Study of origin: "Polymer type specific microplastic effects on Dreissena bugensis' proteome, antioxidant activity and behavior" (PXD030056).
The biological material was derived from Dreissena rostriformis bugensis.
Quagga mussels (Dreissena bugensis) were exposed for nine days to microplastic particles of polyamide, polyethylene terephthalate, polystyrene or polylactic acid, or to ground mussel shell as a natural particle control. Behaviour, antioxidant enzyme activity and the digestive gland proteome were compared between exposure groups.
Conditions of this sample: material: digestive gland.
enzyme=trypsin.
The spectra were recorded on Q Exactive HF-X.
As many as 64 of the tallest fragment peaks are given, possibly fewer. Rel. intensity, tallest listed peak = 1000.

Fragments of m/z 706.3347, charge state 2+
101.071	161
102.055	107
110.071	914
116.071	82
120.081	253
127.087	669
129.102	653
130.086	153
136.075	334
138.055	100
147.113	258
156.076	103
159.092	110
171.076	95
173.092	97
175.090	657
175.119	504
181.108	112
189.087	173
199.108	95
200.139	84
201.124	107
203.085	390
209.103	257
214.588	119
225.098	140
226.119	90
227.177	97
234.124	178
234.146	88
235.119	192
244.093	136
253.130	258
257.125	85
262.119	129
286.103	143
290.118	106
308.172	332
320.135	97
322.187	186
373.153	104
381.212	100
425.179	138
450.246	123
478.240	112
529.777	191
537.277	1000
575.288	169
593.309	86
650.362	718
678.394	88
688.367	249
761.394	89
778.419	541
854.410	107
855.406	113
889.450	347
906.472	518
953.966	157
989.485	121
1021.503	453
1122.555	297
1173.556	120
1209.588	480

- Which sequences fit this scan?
  AMSTDQQISQFR (99%)

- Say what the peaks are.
  101.071	imm Q
120.081	imm F
171.076	internal-ST-H2O
175.090	a2
175.119	y1
189.087	internal-ST
201.124	internal-IS
203.085	b2
244.093	internal-DQ
257.125	internal-QQ
262.119	a3
290.118	b3
322.187	y2
373.153	b4-H2O
450.246	y3
537.277	y4
650.362	y5
761.394	y6-NH3
778.419	y6
889.450	y7-NH3
906.472	y7
1021.503	y8
1122.555	y9
1209.588	y10

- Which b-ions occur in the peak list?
  b2 and b3.

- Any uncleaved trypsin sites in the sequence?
  Zero.

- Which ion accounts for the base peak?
  That's y4 at m/z 537.277, in other words the last 4 residues (SQFR), charge 1+.

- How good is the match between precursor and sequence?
  With a calculated m/z of 706.3354, the error comes to -0.9 ppm.